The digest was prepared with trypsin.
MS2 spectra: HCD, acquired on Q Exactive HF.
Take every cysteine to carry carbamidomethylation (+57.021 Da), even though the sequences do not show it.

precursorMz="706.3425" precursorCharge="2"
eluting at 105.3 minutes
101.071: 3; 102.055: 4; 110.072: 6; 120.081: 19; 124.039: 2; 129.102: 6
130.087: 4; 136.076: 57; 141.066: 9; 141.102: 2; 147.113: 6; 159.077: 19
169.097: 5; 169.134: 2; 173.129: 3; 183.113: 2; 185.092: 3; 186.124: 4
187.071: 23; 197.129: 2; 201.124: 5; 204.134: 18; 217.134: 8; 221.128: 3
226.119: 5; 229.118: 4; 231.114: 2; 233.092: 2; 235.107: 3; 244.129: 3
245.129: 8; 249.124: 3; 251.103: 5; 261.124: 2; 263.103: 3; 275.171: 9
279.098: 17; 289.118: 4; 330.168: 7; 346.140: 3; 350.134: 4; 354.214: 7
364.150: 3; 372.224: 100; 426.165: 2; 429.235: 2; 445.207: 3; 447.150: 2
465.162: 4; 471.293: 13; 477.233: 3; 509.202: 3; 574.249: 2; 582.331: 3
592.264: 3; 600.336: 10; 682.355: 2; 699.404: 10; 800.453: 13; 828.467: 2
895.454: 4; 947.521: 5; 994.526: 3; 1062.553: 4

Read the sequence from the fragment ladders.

Precursor: m/z 706.3425; charge: 2+; neutral mass: 1410.670 Da.

y series, C-terminal end first, starting from the mass of water plus a proton (19.018):
y1 147.113: +128.095 = K
y2 204.134: +57.021 = G
y3 275.171: +71.037 = A
y4 372.224: +97.053 = P
y5 471.293: +99.069 = V
y6 600.336: +129.043 = E
y7 699.404: +99.068 = V
y8 800.453: +101.049 = T
y9 947.521: +147.068 = F
y10 1062.553: +115.032 = D
From the last y ion to the whole peptide (MH+): 349.12 = possibly W + Y (order not shown)

The b ions, taken from the N-terminus, build up from a proton (1.007):
b? 187.071: +186.064 = possibly W, or A + D, or E + G (order not shown)
b? 350.134: +163.063 = Y
b? 465.162: +115.028 = D

Sequence with mass gaps: (186.064 Da)YDFTVEVPAGK.

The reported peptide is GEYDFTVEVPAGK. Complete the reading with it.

186.064 = GE (calculated 186.064)
The whole peptide comes to 1410.667 Da, against 1410.670 measured.

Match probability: 99%
Peak assignments:
102.055 → Imm-E
120.081 → Imm-F
129.102 → y1-18
130.087 → y1-17
136.076 → Imm-Y
141.102 → int(PA-28)
147.113 → y1
159.077 → a2
169.097 → int(PA)
169.134 → int(VP-28)
173.129 → int(TV-28)
183.113 → int(TV-18)
186.124 → y2-18
187.071 → b2
197.129 → int(VP)
201.124 → int(TV)
204.134 → y2
221.128 → int(FT-28)
226.119 → int(PAG)
229.118 → int(VE)
231.114 → int(FT-18)
235.107 → int(DF-28)
249.124 → int(FT)
251.103 → int(YD-28)
263.103 → int(DF)
275.171 → y3
279.098 → int(YD)
330.168 → int(TVE)
346.140 → int(DFT-18)
350.134 → b3
354.214 → y4-18
364.150 → int(DFT)
372.224 → y4
426.165 → int(YDF)
429.235 → int(TVEV)
447.150 → b4-18
465.162 → b4
471.293 → y5
477.233 → int(FTVE)
582.331 → y6-18
600.336 → y6
699.404 → y7
800.453 → y8
947.521 → y9
1062.553 → y10